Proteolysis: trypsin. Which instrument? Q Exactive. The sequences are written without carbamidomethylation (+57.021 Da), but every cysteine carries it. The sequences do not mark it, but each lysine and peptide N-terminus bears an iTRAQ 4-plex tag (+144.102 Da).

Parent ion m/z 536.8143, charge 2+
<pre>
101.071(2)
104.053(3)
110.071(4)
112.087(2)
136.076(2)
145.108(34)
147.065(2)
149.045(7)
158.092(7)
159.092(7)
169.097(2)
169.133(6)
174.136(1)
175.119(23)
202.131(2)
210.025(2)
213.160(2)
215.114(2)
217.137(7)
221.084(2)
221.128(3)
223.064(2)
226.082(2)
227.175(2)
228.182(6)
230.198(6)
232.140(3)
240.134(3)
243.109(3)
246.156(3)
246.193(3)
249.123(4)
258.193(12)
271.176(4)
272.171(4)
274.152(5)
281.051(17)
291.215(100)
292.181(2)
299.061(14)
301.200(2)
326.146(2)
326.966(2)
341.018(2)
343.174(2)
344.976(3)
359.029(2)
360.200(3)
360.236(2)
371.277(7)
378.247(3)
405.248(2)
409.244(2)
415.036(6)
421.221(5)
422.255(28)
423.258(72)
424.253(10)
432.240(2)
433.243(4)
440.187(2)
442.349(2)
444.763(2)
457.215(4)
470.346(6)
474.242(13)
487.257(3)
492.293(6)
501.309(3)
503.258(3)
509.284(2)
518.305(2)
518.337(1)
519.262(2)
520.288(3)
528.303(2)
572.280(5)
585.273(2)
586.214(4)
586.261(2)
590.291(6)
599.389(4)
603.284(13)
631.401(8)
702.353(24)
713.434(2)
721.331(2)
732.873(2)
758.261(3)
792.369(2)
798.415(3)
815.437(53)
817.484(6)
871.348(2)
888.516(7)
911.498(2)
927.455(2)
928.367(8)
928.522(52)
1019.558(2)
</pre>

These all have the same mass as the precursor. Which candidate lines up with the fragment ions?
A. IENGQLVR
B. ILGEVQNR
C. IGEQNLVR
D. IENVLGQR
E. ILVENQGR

E: ILVENQGR.

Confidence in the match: 99%
Matched peaks: 175.12 y1, 232.14 y2, 360.20 y3, 474.24 y4, 603.28 y5, 702.35 y6, 815.44 y7, 258.19 b1, 371.28 b2, 470.35 b3, 599.39 b4, 713.43 b5, 158.09 y1-NH3, 215.11 y2-NH3, 343.17 y3-NH3, 457.22 y4-NH3, 585.27 y5-H2O, 586.26 y5-NH3, 798.42 y7-NH3, 230.20 a1, 442.35 a3, 528.30 parent-NH3^2+, 101.07 imm Q, 112.09 imm R-NH3, 145.11 tag ion